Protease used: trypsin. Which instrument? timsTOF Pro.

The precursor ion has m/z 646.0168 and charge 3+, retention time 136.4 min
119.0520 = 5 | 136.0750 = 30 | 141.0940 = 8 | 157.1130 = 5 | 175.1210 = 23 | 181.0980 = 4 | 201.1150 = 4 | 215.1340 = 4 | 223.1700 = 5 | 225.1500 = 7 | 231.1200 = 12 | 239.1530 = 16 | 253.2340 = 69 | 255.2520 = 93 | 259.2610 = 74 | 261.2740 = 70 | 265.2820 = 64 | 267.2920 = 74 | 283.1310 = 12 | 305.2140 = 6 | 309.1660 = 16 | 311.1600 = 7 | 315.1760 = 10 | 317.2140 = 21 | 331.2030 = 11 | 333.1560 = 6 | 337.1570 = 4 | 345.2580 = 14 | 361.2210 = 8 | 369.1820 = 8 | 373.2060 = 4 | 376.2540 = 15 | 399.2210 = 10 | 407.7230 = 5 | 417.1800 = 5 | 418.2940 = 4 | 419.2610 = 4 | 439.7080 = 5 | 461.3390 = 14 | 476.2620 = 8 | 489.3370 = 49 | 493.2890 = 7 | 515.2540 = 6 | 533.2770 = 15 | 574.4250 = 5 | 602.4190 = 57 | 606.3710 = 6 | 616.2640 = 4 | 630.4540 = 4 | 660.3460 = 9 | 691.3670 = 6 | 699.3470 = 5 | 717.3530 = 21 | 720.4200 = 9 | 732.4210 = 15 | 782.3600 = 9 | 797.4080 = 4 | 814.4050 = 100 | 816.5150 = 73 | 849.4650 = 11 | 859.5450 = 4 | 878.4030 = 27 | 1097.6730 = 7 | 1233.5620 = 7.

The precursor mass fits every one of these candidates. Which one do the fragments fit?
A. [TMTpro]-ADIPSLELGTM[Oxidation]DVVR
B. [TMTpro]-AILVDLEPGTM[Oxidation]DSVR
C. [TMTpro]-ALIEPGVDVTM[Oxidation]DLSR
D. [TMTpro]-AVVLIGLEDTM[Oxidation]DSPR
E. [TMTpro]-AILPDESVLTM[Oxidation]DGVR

Final answer: B, [TMTpro]-AILVDLEPGTM[Oxidation]DSVR. The counts of b and y ions that match are 2 for A, 8 for B, 4 for C, 2 for D and 5 for E.

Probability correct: 0.99
Labelled peaks: 175.1210 -> y1, 361.2210 -> y3, 878.4030 -> y8, 439.7080 -> y8(2+), 376.2540 -> b1, 489.3370 -> b2, 602.4190 -> b3, 816.5150 -> b5, 717.3530 -> y7-64, 814.4050 -> y8-64, 461.3390 -> a2, 574.4250 -> a3, 305.2140 -> whole tag